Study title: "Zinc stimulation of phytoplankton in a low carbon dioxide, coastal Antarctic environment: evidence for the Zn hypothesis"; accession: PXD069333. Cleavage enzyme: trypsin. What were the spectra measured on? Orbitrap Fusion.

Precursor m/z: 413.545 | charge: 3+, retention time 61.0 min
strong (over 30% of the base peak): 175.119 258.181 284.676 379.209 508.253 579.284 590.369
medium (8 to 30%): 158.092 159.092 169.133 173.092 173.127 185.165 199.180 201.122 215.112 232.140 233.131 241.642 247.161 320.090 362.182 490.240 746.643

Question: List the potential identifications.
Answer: VKDM[Oxidation]GLAEFGR [99%]

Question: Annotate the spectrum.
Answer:
| m/z | ion |
|---|---|
| 379.209 | y3+ |
| 579.284 | y5+ |
| 508.253 | y4+ |
| 175.119 | y1+ |
| 490.240 | y4-H2O+ |
| 232.140 | y2+ |
| 158.092 | y1-NH3+ |
| 215.112 | y2-NH3+ |
| 320.090 | int(DM[Oxidation]G) |
| 362.182 | y3-NH3+ |

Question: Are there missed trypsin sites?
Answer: 1 found, after K2.

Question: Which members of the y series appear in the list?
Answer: y1, y2, y3, y4 and y5.

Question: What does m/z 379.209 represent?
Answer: m/z 379.209: y3+, the last 3 residues (FGR), charge 1+.